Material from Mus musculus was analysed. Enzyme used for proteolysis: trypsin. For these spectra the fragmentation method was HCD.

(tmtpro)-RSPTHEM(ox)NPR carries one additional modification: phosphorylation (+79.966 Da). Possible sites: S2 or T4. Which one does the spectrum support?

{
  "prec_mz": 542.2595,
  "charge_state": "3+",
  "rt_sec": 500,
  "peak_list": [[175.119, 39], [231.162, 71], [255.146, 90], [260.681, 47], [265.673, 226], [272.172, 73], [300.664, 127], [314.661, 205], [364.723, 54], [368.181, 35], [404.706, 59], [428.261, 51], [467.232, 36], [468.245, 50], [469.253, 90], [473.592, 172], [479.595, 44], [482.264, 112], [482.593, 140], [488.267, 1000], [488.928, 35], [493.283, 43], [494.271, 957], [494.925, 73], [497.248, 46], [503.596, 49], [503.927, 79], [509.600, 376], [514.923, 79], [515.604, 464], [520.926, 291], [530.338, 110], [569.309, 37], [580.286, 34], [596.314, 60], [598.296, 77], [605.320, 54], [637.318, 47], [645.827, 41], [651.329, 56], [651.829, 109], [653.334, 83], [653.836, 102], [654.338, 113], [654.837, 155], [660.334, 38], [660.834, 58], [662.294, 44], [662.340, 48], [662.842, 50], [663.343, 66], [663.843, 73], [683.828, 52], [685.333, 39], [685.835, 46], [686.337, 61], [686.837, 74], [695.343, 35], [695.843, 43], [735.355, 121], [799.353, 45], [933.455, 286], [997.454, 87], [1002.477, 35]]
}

The modified residue is S2: (tmtpro)-RS(ph)PTHEM(ox)NPR. Agreement with b2(2+) at 314.661 and y8 at 997.454 is found for S2 but not for T4.

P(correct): 99%
Peak annotations: p-H3PO4(3+) 509.60; p-CH4SO(3+) 520.93; y8-CH4SO 933.46; b2-H3PO4(2+) 265.67; b2(2+) 314.66; y6-CH4SO 735.36; b2-H3PO4 530.34; y4-CH4SO 469.25; y2-NH3 255.15; y8 997.45; y5-CH4SO 598.30; y2 272.17; b1(2+) 231.16; b4-H2O(2+) 404.71; b4-H3PO4(2+) 364.72; y6 799.35; y5 662.29; y1 175.12